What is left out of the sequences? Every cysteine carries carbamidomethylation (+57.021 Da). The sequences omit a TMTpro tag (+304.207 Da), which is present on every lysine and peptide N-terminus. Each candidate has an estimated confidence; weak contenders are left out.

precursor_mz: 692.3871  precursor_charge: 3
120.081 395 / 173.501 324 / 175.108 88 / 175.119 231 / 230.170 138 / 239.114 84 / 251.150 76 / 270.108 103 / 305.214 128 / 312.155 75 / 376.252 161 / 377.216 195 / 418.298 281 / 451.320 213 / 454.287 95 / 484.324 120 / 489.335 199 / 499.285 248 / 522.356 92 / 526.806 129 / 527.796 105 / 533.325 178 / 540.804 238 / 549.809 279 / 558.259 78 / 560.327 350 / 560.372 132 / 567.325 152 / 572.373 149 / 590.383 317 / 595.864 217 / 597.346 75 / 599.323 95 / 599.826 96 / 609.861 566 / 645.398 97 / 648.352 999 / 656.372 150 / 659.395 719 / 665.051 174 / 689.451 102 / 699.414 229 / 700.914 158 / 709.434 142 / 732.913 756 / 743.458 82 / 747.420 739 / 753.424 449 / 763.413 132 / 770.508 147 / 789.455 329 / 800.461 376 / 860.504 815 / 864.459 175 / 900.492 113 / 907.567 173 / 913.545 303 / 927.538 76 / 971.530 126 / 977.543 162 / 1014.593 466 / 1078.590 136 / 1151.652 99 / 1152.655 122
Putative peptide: IDDVLHTLTGAM[Oxidation]SLLR 99%
Error: -1.1 ppm
Bonds covered: 10 of 15
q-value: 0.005
Precursor neutral mass: 2074.139 Da
Order not shown by the fragments: G10-L15
Assignments:
* 175.119 = y1
* 763.413 = y7
* 864.459 = y8
* 977.543 = y9
* 1078.590 = y10
* 418.298 = b1
* 533.325 = b2
* 648.352 = b3
* 747.420 = b4
* 860.504 = b5
* 499.285 = b6^2+
* 549.809 = b7^2+
* 699.414 = y7-64
* 800.461 = y8-64
* 913.545 = y9-64
* 1014.593 = y10-64
* 1151.652 = y11-64
* 599.323 = y11-18^2+
* 540.804 = b7-18^2+
* 597.346 = b8-18^2+
* 305.214 = intact tag
* 599.826 = y11-18^2+ 13C
* 1152.655 = y11-64 13C

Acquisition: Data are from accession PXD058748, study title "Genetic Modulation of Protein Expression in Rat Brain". Biological source: Rattus norvegicus. The sample: material: whole brain. The proteins underwent trypsin digestion. Instrument used: Orbitrap Fusion. Fragmentation used: HCD.